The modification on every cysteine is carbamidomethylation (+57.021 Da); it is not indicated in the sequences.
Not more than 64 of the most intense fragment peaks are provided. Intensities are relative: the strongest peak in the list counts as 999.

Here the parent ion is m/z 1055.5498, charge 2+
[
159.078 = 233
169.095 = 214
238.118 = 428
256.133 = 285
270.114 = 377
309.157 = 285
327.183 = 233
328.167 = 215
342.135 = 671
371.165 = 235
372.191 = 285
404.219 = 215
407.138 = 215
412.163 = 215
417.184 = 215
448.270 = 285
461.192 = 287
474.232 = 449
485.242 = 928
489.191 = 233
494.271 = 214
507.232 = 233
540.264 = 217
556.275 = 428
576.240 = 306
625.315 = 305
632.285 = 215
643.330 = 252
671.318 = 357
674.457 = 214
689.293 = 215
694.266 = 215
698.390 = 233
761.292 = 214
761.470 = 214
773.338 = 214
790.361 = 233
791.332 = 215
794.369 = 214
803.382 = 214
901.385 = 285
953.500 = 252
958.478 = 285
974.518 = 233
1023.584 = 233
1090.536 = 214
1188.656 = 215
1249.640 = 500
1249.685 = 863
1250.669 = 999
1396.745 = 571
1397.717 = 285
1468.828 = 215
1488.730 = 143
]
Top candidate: (pyro)-QLYPASAFPEDFSILTTVK
Probability correct: 98%
Modifications: cyclisation to pyroglutamate on the N-terminus; Theoretical neutral mass: 2109.0670 Da; Matched intensity: 34%; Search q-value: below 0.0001; From protein: Collagen alpha-1(V) chain (COL5A1, P20908); Protein positions: 89-107; Measured neutral mass: 2109.085 Da
Fragment matches: 448.270 y4; 674.457 y6; 761.470 y7; 1023.584 y9; 1249.685 y11; 1396.745 y12; 485.242 b4; 556.275 b5; 958.478 b9; 371.165 b3-NH3; 238.118 int(PAS-H2O); 256.133 int(PAS); 342.135 int(PED)

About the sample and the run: This one is from Homo sapiens. Raw data were re-searched with three search engines and a combined score under target-decoy FDR control. Runs are repeated analyses of the same fibroblast line, with no experimental groups. Digest: trypsin. Source instrument: TripleTOF 5600.